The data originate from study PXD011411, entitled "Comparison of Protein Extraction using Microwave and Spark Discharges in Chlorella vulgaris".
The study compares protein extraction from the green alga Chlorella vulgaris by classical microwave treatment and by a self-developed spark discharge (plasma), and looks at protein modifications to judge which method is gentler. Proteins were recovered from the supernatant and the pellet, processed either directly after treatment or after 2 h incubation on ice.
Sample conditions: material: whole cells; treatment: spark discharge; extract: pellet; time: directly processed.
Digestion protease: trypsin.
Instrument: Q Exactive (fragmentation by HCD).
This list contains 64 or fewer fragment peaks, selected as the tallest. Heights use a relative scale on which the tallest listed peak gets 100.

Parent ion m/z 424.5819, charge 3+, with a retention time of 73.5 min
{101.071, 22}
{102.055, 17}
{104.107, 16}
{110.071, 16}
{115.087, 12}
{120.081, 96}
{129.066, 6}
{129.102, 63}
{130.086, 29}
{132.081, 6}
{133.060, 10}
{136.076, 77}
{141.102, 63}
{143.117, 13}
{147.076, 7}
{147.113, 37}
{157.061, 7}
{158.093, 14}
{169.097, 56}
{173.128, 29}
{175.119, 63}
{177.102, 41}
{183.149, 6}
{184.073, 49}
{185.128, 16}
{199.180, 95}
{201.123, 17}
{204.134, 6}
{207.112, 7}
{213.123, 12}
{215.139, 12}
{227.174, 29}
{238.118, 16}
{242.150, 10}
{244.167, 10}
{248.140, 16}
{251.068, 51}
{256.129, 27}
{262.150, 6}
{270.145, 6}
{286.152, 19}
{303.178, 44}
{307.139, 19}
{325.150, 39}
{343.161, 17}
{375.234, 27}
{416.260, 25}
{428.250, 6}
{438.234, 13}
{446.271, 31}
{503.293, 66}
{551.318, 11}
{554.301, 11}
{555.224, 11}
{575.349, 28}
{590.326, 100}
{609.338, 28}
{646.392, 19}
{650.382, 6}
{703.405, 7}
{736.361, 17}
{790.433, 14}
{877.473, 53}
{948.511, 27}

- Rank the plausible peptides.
  LLPASSLSSLQR (confidence 0.99)

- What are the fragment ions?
  101.071 = Q immonium | 158.093 = y1-17 | 175.119 = y1 | 199.180 = a2 | 227.174 = b2 | 238.118 = int PAS-18 | 256.129 = int PAS | 286.152 = y2-17 | 303.178 = y2 | 343.161 = int PASS | 416.260 = y3 | 503.293 = y4 | 551.318 = b6-18 | 590.326 = y5 | 703.405 = y6 | 790.433 = y7 | 877.473 = y8 | 948.511 = y9

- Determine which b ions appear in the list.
  b2.

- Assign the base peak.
  Assignment for m/z 590.326: y5, i.e. the last 5 residues (SSLQR), charge 1+.

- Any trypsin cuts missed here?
  There are none.

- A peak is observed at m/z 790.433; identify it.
  Peak m/z 790.433 -> y7: the last 7 residues (SLSSLQR), charge 1+.